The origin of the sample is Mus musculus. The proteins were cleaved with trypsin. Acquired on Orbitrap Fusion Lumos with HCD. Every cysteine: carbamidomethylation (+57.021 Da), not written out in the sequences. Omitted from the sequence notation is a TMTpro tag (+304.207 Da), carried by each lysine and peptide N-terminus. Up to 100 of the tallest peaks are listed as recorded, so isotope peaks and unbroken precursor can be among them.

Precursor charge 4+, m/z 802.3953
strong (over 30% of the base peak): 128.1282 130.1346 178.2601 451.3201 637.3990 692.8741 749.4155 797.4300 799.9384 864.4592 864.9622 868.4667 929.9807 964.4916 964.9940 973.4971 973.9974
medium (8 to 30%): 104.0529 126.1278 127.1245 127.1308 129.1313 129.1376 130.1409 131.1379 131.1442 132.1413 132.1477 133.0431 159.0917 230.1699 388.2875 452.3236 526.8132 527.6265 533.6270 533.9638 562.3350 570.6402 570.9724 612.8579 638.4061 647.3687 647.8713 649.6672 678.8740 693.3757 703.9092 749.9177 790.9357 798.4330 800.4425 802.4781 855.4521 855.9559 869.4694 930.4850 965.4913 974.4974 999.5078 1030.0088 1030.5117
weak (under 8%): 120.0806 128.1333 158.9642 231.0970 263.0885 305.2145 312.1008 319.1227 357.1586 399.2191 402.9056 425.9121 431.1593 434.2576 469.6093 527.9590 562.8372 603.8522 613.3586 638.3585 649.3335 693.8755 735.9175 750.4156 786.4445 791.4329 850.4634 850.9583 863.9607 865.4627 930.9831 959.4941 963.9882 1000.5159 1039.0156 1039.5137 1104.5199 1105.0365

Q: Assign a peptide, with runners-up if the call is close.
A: EKGEATCITEMSMMMACWK
Confidence: 99%

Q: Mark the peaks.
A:
* 451.3201 = y1
* 637.3990 = y2
* 797.4300 = y3
* 399.2191 = y3 2+
* 868.4667 = y4
* 999.5078 = y5
* 434.2576 = b1
* 526.8132 = b4 2+
* 562.3350 = b5 2+
* 612.8579 = b6 2+
* 692.8741 = b7 2+
* 749.4155 = b8 2+
* 799.9384 = b9 2+
* 864.4592 = b10 2+
* 929.9807 = b11 2+
* 973.4971 = b12 2+
* 1039.0156 = b13 2+
* 603.8522 = b6-H2O 2+
* 790.9357 = b9-H2O 2+
* 855.4521 = b10-H2O 2+
* 964.4916 = b12-H2O 2+
* 1030.0088 = b13-H2O 2+
* 231.0970 = TE internal
* 263.0885 = MM internal
* 104.0529 = imm M
* 133.0431 = imm C(cam)
* 159.0917 = imm W
* 305.2145 = cleaved tag
* 126.1278 = reporter ion
* 127.1245 = reporter ion
* 127.1308 = reporter ion
* 128.1282 = reporter ion
* 128.1333 = reporter ion
* 129.1313 = reporter ion
* 129.1376 = reporter ion
* 130.1346 = reporter ion
* 130.1409 = reporter ion
* 131.1379 = reporter ion
* 131.1442 = reporter ion
* 132.1413 = reporter ion
* 132.1477 = reporter ion
* 452.3236 = y1 isotope
* 562.8372 = b5 2+ isotope
* 613.3586 = b6 2+ isotope
* 638.4061 = y2 isotope
* 693.3757 = b7 2+ isotope
* 693.8755 = b7 2+ 2nd isotope
* 749.9177 = b8 2+ isotope
* 750.4156 = b8 2+ 2nd isotope
* 791.4329 = b9-H2O 2+ isotope
* 798.4330 = y3 isotope
* 800.4425 = b9 2+ isotope
* 855.9559 = b10-H2O 2+ isotope
* 864.9622 = b10 2+ isotope
* 865.4627 = b10 2+ 2nd isotope
* 869.4694 = y4 isotope
* 930.4850 = b11 2+ isotope
* 930.9831 = b11 2+ 2nd isotope
* 964.9940 = b12-H2O 2+ isotope
* 965.4913 = b12-H2O 2+ 2nd isotope
* 973.9974 = b12 2+ isotope
* 974.4974 = b12 2+ 2nd isotope
* 1000.5159 = y5 isotope
* 1030.5117 = b13-H2O 2+ isotope
* 1039.5137 = b13 2+ isotope

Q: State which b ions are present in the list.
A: b1, b4, b5, b6, b7, b8, b9, b10, b11, b12 and b13.